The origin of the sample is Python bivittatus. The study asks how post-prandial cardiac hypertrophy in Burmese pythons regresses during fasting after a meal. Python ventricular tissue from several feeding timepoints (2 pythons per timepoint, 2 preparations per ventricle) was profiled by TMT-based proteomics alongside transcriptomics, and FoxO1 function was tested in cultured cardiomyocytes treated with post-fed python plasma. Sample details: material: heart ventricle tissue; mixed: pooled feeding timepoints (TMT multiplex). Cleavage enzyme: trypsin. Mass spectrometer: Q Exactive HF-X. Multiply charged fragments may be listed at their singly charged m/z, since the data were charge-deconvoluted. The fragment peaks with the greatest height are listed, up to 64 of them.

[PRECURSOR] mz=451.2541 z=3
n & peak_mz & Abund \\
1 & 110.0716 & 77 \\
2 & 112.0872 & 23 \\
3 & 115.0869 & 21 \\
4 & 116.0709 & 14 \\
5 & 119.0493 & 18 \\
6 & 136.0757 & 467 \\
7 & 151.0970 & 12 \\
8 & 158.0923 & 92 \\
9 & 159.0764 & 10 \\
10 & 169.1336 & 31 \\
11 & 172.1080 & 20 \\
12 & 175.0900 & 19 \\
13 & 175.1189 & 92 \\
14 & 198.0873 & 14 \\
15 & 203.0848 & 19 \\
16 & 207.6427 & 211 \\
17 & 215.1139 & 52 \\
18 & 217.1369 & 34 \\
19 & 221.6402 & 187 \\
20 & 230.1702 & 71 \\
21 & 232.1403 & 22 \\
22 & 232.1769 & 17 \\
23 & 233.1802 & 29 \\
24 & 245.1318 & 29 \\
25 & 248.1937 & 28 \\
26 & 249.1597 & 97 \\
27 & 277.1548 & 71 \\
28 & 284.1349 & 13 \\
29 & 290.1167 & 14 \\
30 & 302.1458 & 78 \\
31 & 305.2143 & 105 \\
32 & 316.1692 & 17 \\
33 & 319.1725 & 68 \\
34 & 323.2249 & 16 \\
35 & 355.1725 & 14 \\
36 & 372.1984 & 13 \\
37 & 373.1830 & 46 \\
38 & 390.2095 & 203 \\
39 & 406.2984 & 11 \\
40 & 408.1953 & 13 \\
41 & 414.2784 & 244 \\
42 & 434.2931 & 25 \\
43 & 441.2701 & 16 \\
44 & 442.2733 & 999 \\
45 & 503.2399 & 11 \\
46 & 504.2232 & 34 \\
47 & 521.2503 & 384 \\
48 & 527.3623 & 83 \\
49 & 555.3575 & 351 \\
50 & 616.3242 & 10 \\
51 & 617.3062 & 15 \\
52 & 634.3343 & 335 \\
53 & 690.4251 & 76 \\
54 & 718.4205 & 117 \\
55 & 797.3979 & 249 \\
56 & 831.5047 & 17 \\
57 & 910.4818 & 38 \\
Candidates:
1. (+304.21)-HIYLMASGR [confident]
Formula: C54[13C]7H99N15[15N]2O15S; Precursor error: +0.1 ppm; Bond coverage: 8 of 8; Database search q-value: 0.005; Protein: Aspartate aminotransferase (GOT1, A0A9F2N4W2); Observed mass: 1350.740 Da
Labelled peaks: y1 175.1189; y2 232.1403; y3 319.1725; y4 390.2095; y5 521.2503; y6 634.3343; y7 797.3979; y8 910.4818; b1 442.2733; b1^2 221.6402; b2 555.3575; b3 718.4205; b4 831.5047; y1-NH3 158.0923; y2-NH3 215.1139; y3-NH3 302.1458; y4-H2O 372.1984; y4-NH3 373.1830; y5-H2O 503.2399; y5-NH3 504.2232; y6-H2O 616.3242; y6-NH3 617.3062; a1 414.2784; a2 527.3623; a3 690.4251; internal AS 159.0764; internal MA-CO 175.0900; internal MA 203.0848; internal LM-CO 217.1369; internal LM 245.1318; internal IY-CO 249.1597; internal IY 277.1548; internal MAS 290.1167; internal LMA 316.1692; internal YLM 408.1953; imm. H 110.0716; imm. R-NH3 112.0872; imm. Y 136.0757; cleaved tag 305.2143